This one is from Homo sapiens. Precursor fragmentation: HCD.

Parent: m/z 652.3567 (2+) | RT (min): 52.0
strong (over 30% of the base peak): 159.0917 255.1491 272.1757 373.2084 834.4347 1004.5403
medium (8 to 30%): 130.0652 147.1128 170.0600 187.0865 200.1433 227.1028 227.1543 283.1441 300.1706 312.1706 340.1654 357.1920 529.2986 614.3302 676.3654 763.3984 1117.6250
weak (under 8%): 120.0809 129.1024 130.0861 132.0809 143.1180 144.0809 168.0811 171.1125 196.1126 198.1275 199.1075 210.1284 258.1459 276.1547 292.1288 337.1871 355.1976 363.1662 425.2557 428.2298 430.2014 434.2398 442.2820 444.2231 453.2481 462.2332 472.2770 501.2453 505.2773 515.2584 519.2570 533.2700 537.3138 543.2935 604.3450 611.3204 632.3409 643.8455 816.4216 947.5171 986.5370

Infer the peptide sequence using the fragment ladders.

Precursor: m/z 652.3567; charge: 2+; neutral mass: 1302.699 Da.

y ladder, read from the C-terminal end, beginning with water plus a proton (19.018):
y1 147.1128: +128.0950 = K
y2 276.1547: +129.0419 = E
y3 373.2084: +97.0537 = P
y4 472.2770: +99.0686 = V
y5 529.2986: +57.0216 = G
y6 676.3654: +147.0668 = F
y7 763.3984: +87.0330 = S
y8 834.4347: +71.0363 = A
y9 947.5171: +113.0824 = L/I
y10 1004.5403: +57.0232 = G
y11 1117.6250: +113.0847 = L/I
How far from the last y ion to MH+? 186.08 = W

We read the b series from the N-terminus, starting from a proton (1.007):
b2 300.1706: +299.1633 = maybe L/I + W; order not shown
b3 357.1920: +57.0214 = G

So the match is WLGIASFGVPEK, and its mass works out to 1302.697 Da. These steps cannot tell L from I.

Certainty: very strong, 99%
Fragment ions:
ion	m/z
imm(F)	120.0809
y(1)-H2O	129.1024
y(1)-NH3	130.0861
internal-LG-CO	143.1180
y(1)	147.1128
imm(W)	159.0917
internal-LG	171.1125
internal-PE-CO	199.1075
internal-PE	227.1028
y(2)-H2O	258.1459
a(2)	272.1757
y(2)	276.1547
internal-SFG	292.1288
b(2)	300.1706
y(3)-H2O	355.1976
b(3)	357.1920
internal-ASFG	363.1662
y(3)	373.2084
y(4)	472.2770
y(5)	529.2986
parent-NH3 2+	643.8455
y(6)	676.3654
y(7)	763.3984
y(8)-H2O	816.4216
y(8)	834.4347
y(9)	947.5171
y(10)-H2O	986.5370
y(10)	1004.5403
y(11)	1117.6250